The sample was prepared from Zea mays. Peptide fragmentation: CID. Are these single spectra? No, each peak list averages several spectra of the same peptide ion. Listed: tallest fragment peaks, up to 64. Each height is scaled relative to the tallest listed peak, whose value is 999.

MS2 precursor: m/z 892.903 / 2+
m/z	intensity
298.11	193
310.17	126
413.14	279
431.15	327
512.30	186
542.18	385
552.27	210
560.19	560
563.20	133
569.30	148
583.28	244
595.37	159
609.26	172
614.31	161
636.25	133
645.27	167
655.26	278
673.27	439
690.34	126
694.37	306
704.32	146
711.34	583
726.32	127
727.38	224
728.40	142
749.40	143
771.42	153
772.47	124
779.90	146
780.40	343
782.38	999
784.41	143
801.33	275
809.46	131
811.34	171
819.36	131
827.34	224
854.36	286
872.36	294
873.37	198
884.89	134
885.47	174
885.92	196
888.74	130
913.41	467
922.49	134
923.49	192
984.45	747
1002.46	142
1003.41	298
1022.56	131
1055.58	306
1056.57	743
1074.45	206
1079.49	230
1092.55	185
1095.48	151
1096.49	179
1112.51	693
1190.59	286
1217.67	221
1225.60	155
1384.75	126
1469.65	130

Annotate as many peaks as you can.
{"310.17": "y2", "583.28": "y4", "711.34": "y6", "782.38": "y7", "913.41": "y8", "984.45": "y9", "1112.51": "y10", "1225.60": "y11", "1469.65": "y13", "431.15": "b3", "560.19": "b4", "673.27": "b5", "801.33": "b6", "872.36": "b7", "1003.41": "b8", "1074.45": "b9", "1095.48": "y10-NH3", "726.32": "y13-H2O++", "819.36": "y14-H2O++", "298.11": "b2-H2O", "413.14": "b3-H2O", "542.18": "b4-H2O", "655.26": "b5-H2O", "854.36": "b7-H2O", "645.27": "a5", "873.37": "b7 iso1", "1096.49": "y10-NH3 iso1"}

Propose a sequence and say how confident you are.
EWDELQAMAGALC[+57.0215]YK
Match confidence: confident

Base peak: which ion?
The peak at m/z 782.38 is the ion y7, which here means the last 7 residues (AGALCYK), charge 1+.